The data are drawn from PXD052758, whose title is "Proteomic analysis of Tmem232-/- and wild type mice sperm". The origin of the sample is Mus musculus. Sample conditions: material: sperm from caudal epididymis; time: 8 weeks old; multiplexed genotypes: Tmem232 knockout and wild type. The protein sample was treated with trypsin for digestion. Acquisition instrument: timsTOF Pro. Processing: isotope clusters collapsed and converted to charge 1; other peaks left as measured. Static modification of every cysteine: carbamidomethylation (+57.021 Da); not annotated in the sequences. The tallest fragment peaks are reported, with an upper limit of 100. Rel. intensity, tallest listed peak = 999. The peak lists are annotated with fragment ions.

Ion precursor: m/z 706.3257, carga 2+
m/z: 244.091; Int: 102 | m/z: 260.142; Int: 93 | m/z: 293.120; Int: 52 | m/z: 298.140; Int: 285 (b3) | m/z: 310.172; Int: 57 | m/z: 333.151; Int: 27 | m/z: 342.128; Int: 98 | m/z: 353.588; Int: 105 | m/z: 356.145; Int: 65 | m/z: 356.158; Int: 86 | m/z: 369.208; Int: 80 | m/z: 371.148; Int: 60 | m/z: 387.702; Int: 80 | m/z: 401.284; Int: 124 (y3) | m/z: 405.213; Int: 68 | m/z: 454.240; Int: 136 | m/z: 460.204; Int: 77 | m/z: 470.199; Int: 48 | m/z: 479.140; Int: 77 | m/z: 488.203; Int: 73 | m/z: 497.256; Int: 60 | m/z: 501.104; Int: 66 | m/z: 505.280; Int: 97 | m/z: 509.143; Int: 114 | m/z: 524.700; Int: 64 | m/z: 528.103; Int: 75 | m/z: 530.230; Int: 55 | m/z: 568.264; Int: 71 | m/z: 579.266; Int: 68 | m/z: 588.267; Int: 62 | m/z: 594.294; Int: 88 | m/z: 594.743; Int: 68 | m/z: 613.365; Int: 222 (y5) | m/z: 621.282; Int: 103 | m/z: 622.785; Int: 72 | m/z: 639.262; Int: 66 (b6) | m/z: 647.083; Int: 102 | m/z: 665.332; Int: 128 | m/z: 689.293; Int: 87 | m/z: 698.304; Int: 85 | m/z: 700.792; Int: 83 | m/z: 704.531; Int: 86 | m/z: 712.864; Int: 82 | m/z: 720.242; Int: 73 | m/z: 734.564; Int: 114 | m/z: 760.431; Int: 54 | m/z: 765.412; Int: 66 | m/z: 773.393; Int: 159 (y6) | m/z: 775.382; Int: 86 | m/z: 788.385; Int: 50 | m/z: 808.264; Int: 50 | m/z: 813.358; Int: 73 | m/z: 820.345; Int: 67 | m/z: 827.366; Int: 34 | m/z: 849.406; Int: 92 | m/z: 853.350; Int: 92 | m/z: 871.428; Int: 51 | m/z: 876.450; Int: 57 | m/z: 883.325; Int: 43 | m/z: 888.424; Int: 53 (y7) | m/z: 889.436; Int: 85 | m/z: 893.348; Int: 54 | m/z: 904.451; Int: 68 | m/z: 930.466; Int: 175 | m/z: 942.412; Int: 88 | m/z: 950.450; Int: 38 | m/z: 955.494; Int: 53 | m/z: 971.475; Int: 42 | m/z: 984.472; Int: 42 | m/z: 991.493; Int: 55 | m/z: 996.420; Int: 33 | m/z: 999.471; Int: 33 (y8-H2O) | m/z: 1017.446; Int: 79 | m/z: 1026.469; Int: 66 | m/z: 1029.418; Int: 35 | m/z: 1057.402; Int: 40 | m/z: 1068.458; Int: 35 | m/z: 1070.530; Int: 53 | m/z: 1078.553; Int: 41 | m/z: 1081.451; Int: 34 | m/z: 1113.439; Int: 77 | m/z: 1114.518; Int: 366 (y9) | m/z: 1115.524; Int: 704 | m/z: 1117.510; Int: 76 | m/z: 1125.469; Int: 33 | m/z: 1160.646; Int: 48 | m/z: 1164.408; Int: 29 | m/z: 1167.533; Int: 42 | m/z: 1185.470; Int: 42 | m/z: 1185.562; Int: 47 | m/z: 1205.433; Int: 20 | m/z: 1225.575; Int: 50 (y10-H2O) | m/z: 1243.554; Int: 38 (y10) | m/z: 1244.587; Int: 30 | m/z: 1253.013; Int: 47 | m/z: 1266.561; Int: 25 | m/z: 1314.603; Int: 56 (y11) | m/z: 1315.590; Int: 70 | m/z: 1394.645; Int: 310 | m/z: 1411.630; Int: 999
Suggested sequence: PAEPEDCPDILR (secure)
Theoretical neutral mass: 1410.6449 Da
Precursor error: -5.7 ppm
Bonds covered: 7 of 11
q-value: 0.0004
Protein match: Spermidine/spermine N(1)-acetyltransferase-like protein 1 (Satl1, Q9D5N8)
Species: Mus musculus
Order not shown by the fragments: P4-E5, P8-D9, I10-R12